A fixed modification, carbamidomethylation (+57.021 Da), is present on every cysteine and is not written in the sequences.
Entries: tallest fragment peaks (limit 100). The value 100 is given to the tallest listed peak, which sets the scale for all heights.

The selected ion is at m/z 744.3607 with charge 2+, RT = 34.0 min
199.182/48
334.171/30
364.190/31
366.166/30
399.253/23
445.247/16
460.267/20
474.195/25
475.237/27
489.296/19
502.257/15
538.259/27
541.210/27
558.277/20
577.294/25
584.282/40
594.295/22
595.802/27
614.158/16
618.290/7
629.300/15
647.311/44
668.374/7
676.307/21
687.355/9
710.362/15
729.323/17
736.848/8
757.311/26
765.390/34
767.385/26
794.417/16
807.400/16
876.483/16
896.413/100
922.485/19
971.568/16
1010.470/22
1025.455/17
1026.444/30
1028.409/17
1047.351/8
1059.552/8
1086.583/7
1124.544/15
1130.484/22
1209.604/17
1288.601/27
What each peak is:
ion	m/z
y3	366.166
y7	765.390
y8	896.413
y9	1025.455
y10	1124.544
b3	364.190
b11	1209.604
b4-H2O	445.247
b12-H2O	1288.601
Putative peptide: TVYVEMGKVDSPY (very high, 99%)
Modifications: none
Chemical formula: C67H102N14O22S
Mass error: +3.7 ppm
Backbone bonds with an ion: 6 of 12
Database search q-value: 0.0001
Protein: Betaine aldehyde dehydrogenase (betB, Q57EI0)
Precursor neutral mass: 1486.707 Da
Residues the ladder does not order: T1-Y3, G7-D10, P12-Y13

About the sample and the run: The sample derives from Brucella abortus. Experimental condition: material: cell lysate; extract: Strep-tag affinity pull-down of MpcA (MagStrep XT beads). The proteins underwent trypsin digestion. The instrument in this experiment was timsTOF Pro.